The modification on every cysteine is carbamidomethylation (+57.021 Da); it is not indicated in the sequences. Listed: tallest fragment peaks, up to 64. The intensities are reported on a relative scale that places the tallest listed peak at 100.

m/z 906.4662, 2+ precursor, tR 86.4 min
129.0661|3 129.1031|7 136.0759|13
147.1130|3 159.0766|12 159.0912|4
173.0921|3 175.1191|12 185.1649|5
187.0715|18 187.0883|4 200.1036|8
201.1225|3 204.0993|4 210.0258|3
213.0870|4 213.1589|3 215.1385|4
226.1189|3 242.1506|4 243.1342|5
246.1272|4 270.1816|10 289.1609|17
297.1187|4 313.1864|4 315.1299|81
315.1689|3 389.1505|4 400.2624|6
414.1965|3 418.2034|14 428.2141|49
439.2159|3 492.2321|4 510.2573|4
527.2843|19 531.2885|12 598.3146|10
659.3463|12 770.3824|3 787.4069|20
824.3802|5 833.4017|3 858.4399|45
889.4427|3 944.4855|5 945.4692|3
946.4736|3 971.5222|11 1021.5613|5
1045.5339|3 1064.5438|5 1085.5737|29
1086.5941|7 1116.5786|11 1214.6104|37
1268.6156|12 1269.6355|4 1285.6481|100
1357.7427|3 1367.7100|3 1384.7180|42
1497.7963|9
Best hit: DAQLVAENIAQQLENR
Confidence in the match: high
Modified residues: none; Formula: C75H126N24O28; Explained intensity: 81%; Bonds covered: 14 of 15; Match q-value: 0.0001; Measured neutral mass: 1810.918 Da; Order taken from the database: D1-A2
Identified fragments:
129.0661|3(?) 129.1031|7(?) 136.0759|13(?)
147.1130|3(?) 159.0766|12(a2) 159.0912|4(?)
173.0921|3(?) 175.1191|12(y1) 185.1649|5(int LV-CO)
187.0715|18(b2) 187.0883|4(?) 200.1036|8(int AQ)
201.1225|3(?) 204.0993|4(?) 210.0258|3(?)
213.0870|4(?) 213.1589|3(int LV) 215.1385|4(int LE-CO)
226.1189|3(?) 242.1506|4(int QL) 243.1342|5(int LE)
246.1272|4(?) 270.1816|10(?) 289.1609|17(y2)
297.1187|4(b3-H2O) 313.1864|4(int AQL) 315.1299|81(b3)
315.1689|3(?) 389.1505|4(?) 400.2624|6(?)
414.1965|3(int VAEN) 418.2034|14(y3) 428.2141|49(b4)
439.2159|3(?) 492.2321|4(?) 510.2573|4(b5-NH3)
527.2843|19(b5) 531.2885|12(y4) 598.3146|10(b6)
659.3463|12(y5) 770.3824|3(y6-NH3) 787.4069|20(y6)
824.3802|5(b8-NH3) 833.4017|3(?) 858.4399|45(y7)
889.4427|3(?) 944.4855|5(?) 945.4692|3(?)
946.4736|3(?) 971.5222|11(y8) 1021.5613|5(?)
1045.5339|3(?) 1064.5438|5(?) 1085.5737|29(y9)
1086.5941|7(?) 1116.5786|11(?) 1214.6104|37(y10)
1268.6156|12(y11-NH3) 1269.6355|4(?) 1285.6481|100(y11)
1357.7427|3(?) 1367.7100|3(?) 1384.7180|42(y12)
1497.7963|9(y13)

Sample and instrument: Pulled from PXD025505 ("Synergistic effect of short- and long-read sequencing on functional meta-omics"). Recorded for this sample: organism: human gut metagenome; material: feces; clinical group: healthy; extract: protein fraction from sequential DNA/RNA/protein extraction, in-gel tryptic digest. Peptides were generated by digestion with trypsin. Instrument: Q Exactive HF.